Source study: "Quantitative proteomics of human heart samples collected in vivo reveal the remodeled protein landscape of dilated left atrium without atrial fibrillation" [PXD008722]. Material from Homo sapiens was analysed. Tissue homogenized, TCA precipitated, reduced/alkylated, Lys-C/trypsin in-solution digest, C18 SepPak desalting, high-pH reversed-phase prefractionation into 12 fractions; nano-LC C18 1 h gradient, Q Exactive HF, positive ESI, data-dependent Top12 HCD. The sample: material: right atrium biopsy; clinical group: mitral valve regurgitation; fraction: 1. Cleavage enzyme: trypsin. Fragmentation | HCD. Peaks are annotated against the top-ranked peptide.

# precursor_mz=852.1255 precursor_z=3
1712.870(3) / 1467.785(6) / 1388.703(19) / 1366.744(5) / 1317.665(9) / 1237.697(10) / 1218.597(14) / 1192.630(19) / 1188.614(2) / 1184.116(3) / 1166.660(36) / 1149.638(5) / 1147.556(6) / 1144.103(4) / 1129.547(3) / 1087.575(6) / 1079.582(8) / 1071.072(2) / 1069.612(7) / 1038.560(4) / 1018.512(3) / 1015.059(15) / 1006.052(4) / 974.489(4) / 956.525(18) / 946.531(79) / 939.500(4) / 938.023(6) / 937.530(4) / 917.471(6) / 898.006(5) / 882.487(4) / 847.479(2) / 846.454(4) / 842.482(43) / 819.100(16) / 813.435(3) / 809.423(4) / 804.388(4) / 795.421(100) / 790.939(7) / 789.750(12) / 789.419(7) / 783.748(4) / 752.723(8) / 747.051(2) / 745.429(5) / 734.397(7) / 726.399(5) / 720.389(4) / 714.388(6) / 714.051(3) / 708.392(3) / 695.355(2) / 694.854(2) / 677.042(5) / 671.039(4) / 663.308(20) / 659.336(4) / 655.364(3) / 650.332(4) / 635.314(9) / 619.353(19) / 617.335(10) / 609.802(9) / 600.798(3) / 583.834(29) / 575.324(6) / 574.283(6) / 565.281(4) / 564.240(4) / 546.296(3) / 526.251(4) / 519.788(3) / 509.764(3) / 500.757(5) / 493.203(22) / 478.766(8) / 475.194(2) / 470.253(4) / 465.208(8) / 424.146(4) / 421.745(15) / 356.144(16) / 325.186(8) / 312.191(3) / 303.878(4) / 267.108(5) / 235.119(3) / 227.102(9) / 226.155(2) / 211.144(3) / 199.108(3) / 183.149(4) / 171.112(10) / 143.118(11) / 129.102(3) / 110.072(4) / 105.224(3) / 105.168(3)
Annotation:
| m/z | ion |
|---|---|
| 546.296 | y4 |
| 617.335 | y5 +A |
| 745.429 | y6 +K |
| 842.482 | y7 +P |
| 421.745 | y7^2 |
| 956.525 | y8 +N |
| 478.766 | y8^2 |
| 1069.612 | y9 +L |
| 1166.660 | y10 +P |
| 583.834 | y10^2 |
| 1237.697 | y11 +A |
| 619.353 | y11^2 |
| 1366.744 | y12 +E |
| 1467.785 | y13 +T |
| 734.397 | y13^2 |
| 790.939 | y14^2 +L |
| 847.479 | y15^2 +L |
| 898.006 | y16^2 +T |
| 946.531 | y17^2 +P |
| 1015.059 | y18^2 +H |
| 1079.582 | y19^2 +E |
| 1144.103 | y20^2 +E |
| 1192.630 | y21^2 +P |
| 795.421 | y21^3 |
| 819.100 | y22^3 +A |
| 171.112 | b2 +VA |
| 526.251 | b5 +PEE |
| 663.308 | b6 +H |
| 974.489 | b9 +PTL |
| 1087.575 | b10 +L |
| 1188.614 | b11 +T |
| 1317.665 | b12 +E |
| 659.336 | b12^2 |
| 1388.703 | b13 +A |
| 694.854 | b13^2 |
| 1712.870 | b16 +PLN |
| 129.102 | y1-H2O |
| 939.500 | y8-NH3 |
| 470.253 | y8-NH3^2 |
| 1149.638 | y10-NH3 |
| 575.324 | y10-NH3^2 |
| 937.530 | y17-H2O^2 |
| 938.023 | y17-NH3^2 |
| 1006.052 | y18-H2O^2 |
| 1071.072 | y19-NH3^2 |
| 1184.116 | y21-NH3^2 |
| 650.332 | b12-H2O^2 |
| 143.118 | a2 |
| 635.314 | a6 |
| 846.454 | p-NH3^3 |
| 183.149 | int(PL-CO) |
| 199.108 | int(PT) |
| 211.144 | int(PL) |
| 226.155 | int(PK) |
| 227.102 | int(PE) |
| 235.119 | int(HP) |
| 267.108 | int(EH) |
| 312.191 | int(PTL) |
| 325.186 | int(PLN) |
| 356.144 | int(PEE) |
| 465.208 | int(EHPT) |
| 493.203 | int(PEEH) |
| 655.364 | int(PTLLTE) |
| 110.072 | imm(H) |
| 695.355 | b13^2 isotope |
Best match: VAPEEHPTLLTEAPLNPKANREK (almost certain, 99%)
Modifications: none | Mass error: -0.2 ppm | Matched intensity: 81% | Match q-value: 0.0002 | Residues whose order the peaks leave open: N20-K23